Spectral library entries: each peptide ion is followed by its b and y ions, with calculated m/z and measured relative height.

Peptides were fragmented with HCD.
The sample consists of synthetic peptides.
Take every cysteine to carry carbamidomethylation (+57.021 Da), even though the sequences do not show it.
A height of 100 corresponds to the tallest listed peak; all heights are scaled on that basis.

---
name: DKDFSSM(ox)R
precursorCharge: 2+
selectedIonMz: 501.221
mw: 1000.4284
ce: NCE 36
ions:
  175.119: 66  # y1
  244.129: 35  # b2
  359.156: 29  # b3
  496.218: 57  # y4
  643.287: 66  # y5
  758.314: 100  # y6

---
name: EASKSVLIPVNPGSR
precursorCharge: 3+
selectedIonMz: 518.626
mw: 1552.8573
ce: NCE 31
ions:
  175.119: 2  # y1
  201.087: 1  # b2
  208.616: 4  # y4(2+)
  265.638: 1  # y5(2+)
  319.172: 2  # y3
  358.203: 1  # b7(2+)
  363.698: 53  # y7(2+)
  416.225: 34  # y4
  420.240: 2  # y8(2+)
  463.271: 1  # b9(2+)
  503.246: 1  # b5
  530.268: 50  # y5
  602.314: 5  # b6
  629.337: 16  # y6
  715.398: 33  # b7
  726.389: 100  # y7
  828.483: 16  # b8
  839.473: 2  # y8

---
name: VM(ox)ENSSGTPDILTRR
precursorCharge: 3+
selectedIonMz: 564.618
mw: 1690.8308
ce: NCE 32
ions:
  175.119: 8  # y1
  247.111: 17  # b2
  273.180: 1  # y4(2+)
  329.722: 17  # y5(2+)
  376.154: 4  # b3
  432.268: 1  # y3
  435.761: 10  # y7(2+)
  486.285: 1  # y8(2+)
  490.197: 1  # b4
  514.796: 13  # y9(2+)
  545.352: 1  # y4
  558.312: 19  # y10(2+)
  577.229: 1  # b5
  601.828: 31  # y11(2+)
  658.436: 7  # y5
  658.849: 44  # y12(2+)
  723.371: 100  # y13(2+)
  773.463: 1  # y6
  796.888: 15  # y14(2+)
  870.516: 2  # y7

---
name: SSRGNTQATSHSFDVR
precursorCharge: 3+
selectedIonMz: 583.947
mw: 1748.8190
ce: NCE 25
ions:
  175.071: 4  # b2
  175.119: 1  # y1
  274.187: 50  # y2
  380.690: 2  # y6(2+)
  401.694: 1  # b8(2+)
  424.206: 1  # y7(2+)
  452.218: 1  # b9(2+)
  474.730: 2  # y8(2+)
  510.249: 1  # y9(2+)
  536.283: 1  # y4
  564.263: 5  # b11(2+)
  574.278: 3  # y10(2+)
  607.779: 7  # b12(2+)
  623.315: 6  # y5
  681.313: 1  # b13(2+)
  731.343: 1  # b7
  738.827: 100  # b14(2+)
  760.374: 4  # y6
  788.361: 2  # b15(2+)
  788.385: 2  # y14(2+)
  802.380: 2  # b8
  847.406: 3  # y7
  903.428: 3  # b9
  948.453: 3  # y8
  1019.490: 1  # y9

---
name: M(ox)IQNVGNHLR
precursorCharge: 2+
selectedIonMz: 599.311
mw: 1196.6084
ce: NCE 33
ions:
  175.119: 22  # y1
  261.127: 24  # b2
  288.203: 20  # y2
  348.201: 2  # y6(2+)
  389.185: 20  # b3
  405.222: 2  # y7(2+)
  425.262: 12  # y3
  469.252: 9  # y8(2+)
  503.228: 10  # b4
  525.794: 5  # y9(2+)
  539.305: 9  # y4
  596.326: 88  # y5
  602.297: 10  # b5
  695.395: 31  # y6
  809.438: 71  # y7
  910.420: 2  # b8
  937.496: 100  # y8
  1050.580: 8  # y9

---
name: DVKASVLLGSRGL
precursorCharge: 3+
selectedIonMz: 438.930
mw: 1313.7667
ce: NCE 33
ions:
  132.102: 2  # y1
  189.123: 1  # y2
  215.103: 1  # b2
  216.632: 1  # y4(2+)
  245.143: 1  # y5(2+)
  300.671: 1  # b6(2+)
  301.685: 5  # y6(2+)
  343.198: 2  # b3
  345.224: 1  # y3
  357.213: 1  # b7(2+)
  414.235: 6  # b4
  432.257: 8  # y4
  442.266: 1  # b9(2+)
  489.278: 100  # y5
  501.267: 6  # b5
  550.843: 1  # y11(2+)
  600.335: 15  # b6
  602.362: 42  # y6
  713.419: 6  # b7
  715.446: 3  # y7
  901.547: 1  # y9
  972.584: 1  # y10